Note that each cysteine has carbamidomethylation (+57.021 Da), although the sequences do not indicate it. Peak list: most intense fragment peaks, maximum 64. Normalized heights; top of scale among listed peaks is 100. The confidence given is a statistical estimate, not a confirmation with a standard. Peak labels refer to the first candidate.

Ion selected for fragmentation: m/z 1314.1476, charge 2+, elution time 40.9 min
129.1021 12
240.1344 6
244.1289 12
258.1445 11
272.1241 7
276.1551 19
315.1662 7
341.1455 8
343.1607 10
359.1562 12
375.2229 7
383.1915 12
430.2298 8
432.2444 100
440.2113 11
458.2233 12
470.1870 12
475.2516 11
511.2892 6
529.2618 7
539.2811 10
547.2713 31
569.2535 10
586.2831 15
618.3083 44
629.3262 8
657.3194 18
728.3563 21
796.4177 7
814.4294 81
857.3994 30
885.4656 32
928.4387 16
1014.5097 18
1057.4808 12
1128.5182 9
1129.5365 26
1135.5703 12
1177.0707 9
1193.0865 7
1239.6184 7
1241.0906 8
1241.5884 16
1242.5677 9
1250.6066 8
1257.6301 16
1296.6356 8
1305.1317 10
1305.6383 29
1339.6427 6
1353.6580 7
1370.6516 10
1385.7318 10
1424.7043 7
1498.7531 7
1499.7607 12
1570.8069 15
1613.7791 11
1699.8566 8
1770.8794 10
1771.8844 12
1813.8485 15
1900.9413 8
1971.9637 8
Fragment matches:
129.1021: y1-H2O
244.1289: b2
258.1445: y2-H2O
272.1241: internal AAE
276.1551: y2
341.1455: b3-H2O
343.1607: internal DVQ
359.1562: b3
375.2229: y3
383.1915: internal PVAD
430.2298: a4
432.2444: y4
440.2113: b4-H2O
458.2233: b4
529.2618: y5-H2O
539.2811: internal PVADGV
547.2713: y5
569.2535: b5-NH3
586.2831: b5
618.3083: y6
629.3262: a6
657.3194: b6
728.3563: b7
796.4177: y8-H2O
814.4294: y8
857.3994: b8
885.4656: y9
928.4387: b9
1014.5097: y10
1057.4808: b10
1128.5182: b11
1129.5365: y11
1239.6184: y12-H2O
1241.0906: b24++
1241.5884: y24-NH3++
1242.5677: b12
1257.6301: y12
1305.1317: p-H2O++
1305.6383: p-NH3++
1370.6516: b13
1385.7318: y13
1498.7531: b14
1499.7607: y14
1570.8069: y15
1613.7791: b15
1699.8566: y16
1770.8794: y17
1771.8844: y17 isotope
1813.8485: b17
Peptide matches:
- KDDVQAAEAEANKKDEAPVADGVEK | 0.99
Molecular formula: C109H179N31O44
Order not shown by the fragments: K1-D2, P18-V19

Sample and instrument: Biological source: Homo sapiens. Sample details: clinical group: histologically normal; time: fetal; material: brain; extract: basic reversed-phase peptide fractionation; method: basic reversed-phase fractionation, LTQ Orbitrap Elite; fraction: 18. The digest was prepared with trypsin. For these spectra the fragmentation method was HCD.